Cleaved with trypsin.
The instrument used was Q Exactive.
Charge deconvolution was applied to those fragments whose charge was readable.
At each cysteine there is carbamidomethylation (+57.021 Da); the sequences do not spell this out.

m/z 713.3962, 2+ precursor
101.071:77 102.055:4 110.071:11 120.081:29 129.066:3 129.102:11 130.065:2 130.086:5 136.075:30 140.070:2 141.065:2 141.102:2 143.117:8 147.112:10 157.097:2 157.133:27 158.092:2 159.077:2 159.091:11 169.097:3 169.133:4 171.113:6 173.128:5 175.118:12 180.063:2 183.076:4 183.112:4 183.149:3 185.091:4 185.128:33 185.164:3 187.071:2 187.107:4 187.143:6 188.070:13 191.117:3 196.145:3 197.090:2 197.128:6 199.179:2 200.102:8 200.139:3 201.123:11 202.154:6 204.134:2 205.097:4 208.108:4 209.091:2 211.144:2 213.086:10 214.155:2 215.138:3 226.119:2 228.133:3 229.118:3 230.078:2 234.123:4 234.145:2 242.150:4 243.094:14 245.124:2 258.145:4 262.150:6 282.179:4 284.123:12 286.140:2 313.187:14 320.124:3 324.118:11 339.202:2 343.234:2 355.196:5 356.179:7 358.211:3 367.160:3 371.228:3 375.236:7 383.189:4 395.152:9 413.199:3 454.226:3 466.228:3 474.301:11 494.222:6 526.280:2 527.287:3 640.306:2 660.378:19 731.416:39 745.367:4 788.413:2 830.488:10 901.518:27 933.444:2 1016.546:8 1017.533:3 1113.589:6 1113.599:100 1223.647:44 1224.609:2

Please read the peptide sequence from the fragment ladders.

Given a precursor m/z of 713.3962 and a charge of 2+, the neutral mass equals 1424.778 Da.

Stepping through the y ions from the C-terminus, beginning from water plus a proton (19.018):
y1 175.118: +156.100 = R
y2 262.150: +87.032 = S
y3 375.236: +113.086 = L/I
y4 474.301: +99.065 = V
y5 660.378: +186.077 = W
y6 731.416: +71.038 = A
y7 830.488: +99.072 = V
y8 901.518: +71.030 = A
y9 1016.546: +115.028 = D
y10 1113.599: +97.053 = P
Beyond the last y ion, up to the whole peptide (MH+): 312.19 = tentatively R + R

From the N-terminus, the b series, with one proton (1.007) as its origin:
b2 185.128: +184.121 = possibly A + L/I
b3 313.187: +128.059 = Q

Partial sequence: <gap 184.121>QPDAVAWVLSR. Read L as L or I.

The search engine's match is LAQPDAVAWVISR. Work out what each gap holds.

184.121: LA, 184.121 by calculation
The whole peptide comes to 1424.778 Da, against 1424.778 measured.

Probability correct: 99%
Annotation: imm Q at 101.071; internal AV-CO at 143.117; a_2 at 157.133; y_1-NH3 at 158.092; internal DA-CO at 159.077; imm W at 159.091; internal AV at 171.113; internal IS-CO at 173.128; y_1 at 175.118; internal IS-H2O at 183.112; internal PD-CO at 185.091; b_2 at 185.128; internal DA at 187.071; internal AQ at 200.102; internal IS at 201.123; internal PD at 213.086; internal QP at 226.119; internal AVA at 242.150; y_2-NH3 at 245.124; y_2 at 262.150; internal PDA at 284.123; internal DAV at 286.140; b_3 at 313.187; y_3-NH3 at 358.211; y_3 at 375.236; internal PDAV at 383.189; internal PDAVA at 454.226; y_4 at 474.301; internal PDAVAW at 640.306; y_5 at 660.378; y_6 at 731.416; y_7 at 830.488; y_8 at 901.518; y_9 at 1016.546; y_10 at 1113.599; y_11-H2O at 1223.647